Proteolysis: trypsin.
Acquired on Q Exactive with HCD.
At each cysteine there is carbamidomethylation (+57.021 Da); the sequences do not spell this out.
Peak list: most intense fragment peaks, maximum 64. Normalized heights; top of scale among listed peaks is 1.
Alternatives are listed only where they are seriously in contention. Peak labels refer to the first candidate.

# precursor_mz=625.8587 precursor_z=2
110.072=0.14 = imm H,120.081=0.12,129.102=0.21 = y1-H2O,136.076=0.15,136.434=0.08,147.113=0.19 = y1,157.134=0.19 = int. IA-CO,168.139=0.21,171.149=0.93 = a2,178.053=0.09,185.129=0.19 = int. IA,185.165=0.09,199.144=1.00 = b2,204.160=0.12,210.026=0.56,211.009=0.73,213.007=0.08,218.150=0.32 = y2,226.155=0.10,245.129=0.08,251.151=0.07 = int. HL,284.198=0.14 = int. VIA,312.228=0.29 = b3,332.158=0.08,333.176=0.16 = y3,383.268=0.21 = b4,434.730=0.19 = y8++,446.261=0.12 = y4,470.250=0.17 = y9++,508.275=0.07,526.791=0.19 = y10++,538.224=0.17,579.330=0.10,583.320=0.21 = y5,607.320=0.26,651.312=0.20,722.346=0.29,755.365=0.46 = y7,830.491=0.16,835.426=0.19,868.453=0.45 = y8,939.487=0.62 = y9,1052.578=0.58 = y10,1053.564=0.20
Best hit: VVIALGDHLN(deam)AK
Confidence: near certain, 98%
Calculated mass: 1249.7030 Da | Error: -0.2 ppm | Share of listed intensity explained: 63% | Backbone bonds with an ion: 9 of 11 | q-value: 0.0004 | Precursor neutral mass: 1249.703 Da